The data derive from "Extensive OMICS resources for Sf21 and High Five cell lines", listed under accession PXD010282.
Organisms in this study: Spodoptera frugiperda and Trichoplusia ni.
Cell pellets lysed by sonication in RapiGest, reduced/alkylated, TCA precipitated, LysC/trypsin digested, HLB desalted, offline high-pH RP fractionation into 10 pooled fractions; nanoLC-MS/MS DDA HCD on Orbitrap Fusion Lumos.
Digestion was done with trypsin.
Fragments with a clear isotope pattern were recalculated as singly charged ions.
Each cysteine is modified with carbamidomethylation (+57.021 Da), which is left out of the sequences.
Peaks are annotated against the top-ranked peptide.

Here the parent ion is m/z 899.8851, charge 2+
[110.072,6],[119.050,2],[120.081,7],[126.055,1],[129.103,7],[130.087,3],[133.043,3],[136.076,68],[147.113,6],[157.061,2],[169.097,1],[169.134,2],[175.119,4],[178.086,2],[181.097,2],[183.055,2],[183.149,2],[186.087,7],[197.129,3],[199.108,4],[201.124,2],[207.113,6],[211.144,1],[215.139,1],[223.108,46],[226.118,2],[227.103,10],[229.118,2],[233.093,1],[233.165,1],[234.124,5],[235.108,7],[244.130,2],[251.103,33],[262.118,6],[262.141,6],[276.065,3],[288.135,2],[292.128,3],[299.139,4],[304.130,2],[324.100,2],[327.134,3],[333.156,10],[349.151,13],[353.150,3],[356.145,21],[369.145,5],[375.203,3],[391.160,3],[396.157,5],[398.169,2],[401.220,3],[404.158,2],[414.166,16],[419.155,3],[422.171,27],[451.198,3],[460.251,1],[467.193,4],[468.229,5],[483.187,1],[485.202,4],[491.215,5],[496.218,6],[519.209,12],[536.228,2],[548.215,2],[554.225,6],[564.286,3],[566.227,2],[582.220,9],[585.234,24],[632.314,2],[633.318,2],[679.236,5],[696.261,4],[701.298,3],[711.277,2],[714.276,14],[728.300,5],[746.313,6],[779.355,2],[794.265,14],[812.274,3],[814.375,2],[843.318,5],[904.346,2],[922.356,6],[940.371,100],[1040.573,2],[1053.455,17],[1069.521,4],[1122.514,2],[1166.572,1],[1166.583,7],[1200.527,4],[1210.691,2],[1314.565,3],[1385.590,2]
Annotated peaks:
immonium F 120.081
y1-18 129.103
y1-17 130.087
immonium C(cam) 133.043
immonium Y 136.076
y1 147.113
internal IP-28 183.149
internal AN 186.087
internal PE-28 199.108
internal YA-28 207.113
internal IP 211.144
a2 223.108
internal PE 227.103
b2-18 233.093
internal NF-28 234.124
internal YA 235.108
y2-18 244.130
b2 251.103
internal NF 262.118
y2 262.141
internal CD 276.065
internal YY-28 299.139
internal YC 324.100
internal YY 327.134
internal ANF 333.156
internal YAN 349.151
internal PEE 356.145
internal NFI 375.203
b3-18 396.157
internal YYA 398.169
y3-18 404.158
b3 414.166
y3 422.171
b4-18 467.193
b4 485.202
internal YANF 496.218
internal PEEY 519.209
b5-17 582.220
y4 585.234
internal PEEYC 679.236
y5-18 696.261
y5 714.276
b6-18 728.300
b6 746.313
internal PEEYCD 794.265
y6 843.318
y7-18 922.356
y7 940.371
y8 1053.455
y9 1200.527
y10 1314.565
Best match: SYYANFIPEEYCDK
ID confidence: 0.99
PTMs: only the fixed ones | Calculated mass: 1797.7556 Da | Mass error: +0.0 ppm | Explained intensity: 82% | Backbone bonds with an ion: 12 of 13 | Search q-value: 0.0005 | Protein's organism: Spodoptera frugiperda